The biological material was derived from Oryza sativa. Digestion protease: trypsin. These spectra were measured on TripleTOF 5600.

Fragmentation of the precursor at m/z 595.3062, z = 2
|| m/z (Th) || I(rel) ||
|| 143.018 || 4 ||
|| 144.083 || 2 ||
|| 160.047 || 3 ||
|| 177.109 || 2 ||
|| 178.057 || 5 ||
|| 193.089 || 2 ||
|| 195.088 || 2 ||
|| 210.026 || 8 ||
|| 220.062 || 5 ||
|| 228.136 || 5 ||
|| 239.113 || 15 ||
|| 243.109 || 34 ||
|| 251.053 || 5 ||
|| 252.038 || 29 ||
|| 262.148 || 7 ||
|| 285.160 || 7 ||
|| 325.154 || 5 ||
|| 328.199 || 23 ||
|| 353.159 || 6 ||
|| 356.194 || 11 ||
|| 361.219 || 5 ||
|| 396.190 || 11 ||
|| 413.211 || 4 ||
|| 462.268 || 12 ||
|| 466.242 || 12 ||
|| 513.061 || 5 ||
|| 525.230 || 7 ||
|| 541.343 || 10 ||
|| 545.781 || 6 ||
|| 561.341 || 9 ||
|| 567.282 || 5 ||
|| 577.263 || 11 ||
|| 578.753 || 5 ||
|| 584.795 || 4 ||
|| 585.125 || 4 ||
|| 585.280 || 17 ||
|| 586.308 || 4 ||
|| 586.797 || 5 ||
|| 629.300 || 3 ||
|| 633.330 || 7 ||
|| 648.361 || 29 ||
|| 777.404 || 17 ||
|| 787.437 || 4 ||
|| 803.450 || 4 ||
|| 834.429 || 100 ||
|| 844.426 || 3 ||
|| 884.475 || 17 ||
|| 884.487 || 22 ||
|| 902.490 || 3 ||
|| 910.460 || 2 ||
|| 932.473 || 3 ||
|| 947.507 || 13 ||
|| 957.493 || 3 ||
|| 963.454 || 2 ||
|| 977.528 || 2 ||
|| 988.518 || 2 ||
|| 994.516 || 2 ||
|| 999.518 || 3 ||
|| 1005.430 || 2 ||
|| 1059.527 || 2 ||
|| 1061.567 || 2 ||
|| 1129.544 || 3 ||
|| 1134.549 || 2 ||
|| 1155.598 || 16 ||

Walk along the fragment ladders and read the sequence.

Precursor (2+) at m/z 595.3062: neutral mass 1188.598 Da.

With water plus a proton (19.018) as the starting point, the y ladder from the C-terminus reads:
y2 262.148: +243.130 = a gap that may be D + K, or R + S (this step gives no order)
y3 361.219: +99.071 = V
y4 462.268: +101.049 = T
y5 561.341: +99.073 = V
y6 648.361: +87.020 = S
y7 777.404: +129.043 = E
y8 834.429: +57.025 = G
y9 947.507: +113.078 = L/I
y10 1061.567: +114.060 = N
Going from the last y ion to the whole peptide (MH+): 128.04 = a stretch that the mass alone does not identify

Beginning at a proton (1.007), read the b ions from the N-terminus:
b 243.109: +242.102 = a gap that may be N + Q (this step gives no order)
b 356.194: +113.085 = L/I
b 413.211: +57.017 = G
b 629.300: +216.089 = a gap that may be C + L/I, or D + T, or E + S (this step gives no order)

From these steps alone: <128.04>NLGESVTV<243.130>. Mass does not tell L from I, so L stands for either.

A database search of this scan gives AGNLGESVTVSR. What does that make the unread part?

Gap 128.04 -> AG (128.059)
Gap 243.130 -> SR (243.133)
Whole peptide: calculated 1188.610 Da, measured 1188.598.

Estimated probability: 99%
Peak annotations: 262.15: y2, 361.22: y3, 462.27: y4, 561.34: y5, 648.36: y6, 777.40: y7, 834.43: y8, 947.51: y9, 1061.57: y10, 243.11: b3, 356.19: b4, 413.21: b5, 629.30: b7, 396.19: b5-NH3, 525.23: b6-NH3, 910.46: b10-H2O, 328.20: a4, 586.31: parent-H2O²⁺, 586.80: parent-NH3²⁺, 228.14: NL internal